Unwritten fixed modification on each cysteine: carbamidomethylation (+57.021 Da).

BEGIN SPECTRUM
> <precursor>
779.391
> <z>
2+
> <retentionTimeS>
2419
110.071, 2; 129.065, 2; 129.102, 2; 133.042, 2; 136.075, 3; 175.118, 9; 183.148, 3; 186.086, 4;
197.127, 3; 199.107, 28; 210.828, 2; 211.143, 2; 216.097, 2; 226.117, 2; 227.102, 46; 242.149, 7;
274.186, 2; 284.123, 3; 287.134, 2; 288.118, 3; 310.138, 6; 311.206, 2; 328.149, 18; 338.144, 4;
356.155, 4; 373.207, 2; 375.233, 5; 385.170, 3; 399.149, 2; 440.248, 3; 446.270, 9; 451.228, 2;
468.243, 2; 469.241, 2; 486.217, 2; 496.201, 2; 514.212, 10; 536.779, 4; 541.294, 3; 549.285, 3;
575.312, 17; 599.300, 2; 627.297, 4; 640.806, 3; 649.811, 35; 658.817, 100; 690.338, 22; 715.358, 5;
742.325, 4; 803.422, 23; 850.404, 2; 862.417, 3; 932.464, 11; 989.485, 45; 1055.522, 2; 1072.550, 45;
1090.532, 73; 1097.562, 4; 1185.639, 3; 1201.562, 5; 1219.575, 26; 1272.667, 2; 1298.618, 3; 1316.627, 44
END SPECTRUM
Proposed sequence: AGLPETGEIDEATVR [99%]
Modifications: none | Formula: C65H108N18O26 | Share of listed intensity explained: 81% | Backbone bonds with an ion: 13 of 14 | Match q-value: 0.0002 | Termini: one end was not made by the enzyme | Order not shown by the fragments: A1-G2
Matched peaks: 129.065 [b2], 175.118 [y1], 183.148 [internal LP-28], 199.107 [internal PE-28], 211.143 [internal LP], 227.102 [internal PE], 242.149 [b3], 274.186 [y2], 288.118 [internal ETG], 310.138 [internal PET-18], 328.149 [internal PET], 375.233 [y3], 385.170 [internal PETG], 440.248 [a5], 446.270 [y4], 468.243 [b5], 514.212 [internal PETGE], 575.312 [y5], 627.297 [internal PETGEI], 649.811 [y12-18^2], 658.817 [y12^2], 690.338 [y6], 715.358 [y13^2], 803.422 [y7], 932.464 [y8], 989.485 [y9], 1090.532 [y10], 1201.562 [y11-18], 1219.575 [y11], 1298.618 [y12-18], 1316.627 [y12]

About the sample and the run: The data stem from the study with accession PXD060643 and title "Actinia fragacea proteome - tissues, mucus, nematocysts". Organism of origin: Actinia fragacea. The protein sample was treated with trypsin for digestion. Instrument used: Q Exactive HF.